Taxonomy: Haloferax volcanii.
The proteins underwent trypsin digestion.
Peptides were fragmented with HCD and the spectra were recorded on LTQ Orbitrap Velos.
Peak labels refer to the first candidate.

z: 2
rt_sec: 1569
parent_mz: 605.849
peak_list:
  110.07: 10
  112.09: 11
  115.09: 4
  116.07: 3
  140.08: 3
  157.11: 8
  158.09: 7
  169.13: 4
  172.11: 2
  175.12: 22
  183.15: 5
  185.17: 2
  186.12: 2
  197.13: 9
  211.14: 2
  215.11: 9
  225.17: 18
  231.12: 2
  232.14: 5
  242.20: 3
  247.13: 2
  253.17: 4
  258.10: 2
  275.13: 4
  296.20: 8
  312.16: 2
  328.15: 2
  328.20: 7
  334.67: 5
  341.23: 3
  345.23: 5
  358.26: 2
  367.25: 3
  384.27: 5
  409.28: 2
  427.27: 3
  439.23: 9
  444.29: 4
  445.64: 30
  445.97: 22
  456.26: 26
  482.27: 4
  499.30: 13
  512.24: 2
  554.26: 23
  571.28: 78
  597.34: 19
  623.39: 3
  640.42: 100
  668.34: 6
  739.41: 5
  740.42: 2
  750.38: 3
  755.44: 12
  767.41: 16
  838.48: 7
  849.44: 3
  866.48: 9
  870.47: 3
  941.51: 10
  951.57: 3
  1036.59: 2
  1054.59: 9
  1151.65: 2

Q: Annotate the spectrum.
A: 175.12 -> y1 | 232.14 -> y2 | 345.23 -> y3 | 444.29 -> y4 | 640.42 -> y6 | 755.44 -> y7 | 870.47 -> y8 | 941.51 -> y9 | 1054.59 -> y10 | 341.23 -> b3 | 456.26 -> b4 | 571.28 -> b5 | 668.34 -> b6 | 334.67 -> b6 2+ | 767.41 -> b7 | 866.48 -> b8 | 1036.59 -> b10 | 157.11 -> y1-H2O | 158.09 -> y1-NH3 | 215.11 -> y2-NH3 | 328.20 -> y3-NH3 | 427.27 -> y4-NH3 | 623.39 -> y6-NH3 | 253.17 -> b2-NH3 | 439.23 -> b4-NH3 | 554.26 -> b5-NH3 | 750.38 -> b7-NH3 | 849.44 -> b8-NH3 | 242.20 -> a2 | 739.41 -> a7 | 838.48 -> a8 | 597.34 -> precursor-NH3 2+ | 169.13 -> internal-PV-CO | 197.13 -> internal-PV | 296.20 -> internal-PVV | 312.16 -> internal-DPV | 409.28 -> internal-PVVL | 112.09 -> immonium R-NH3

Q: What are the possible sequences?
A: RIADDPVVLGR (99%)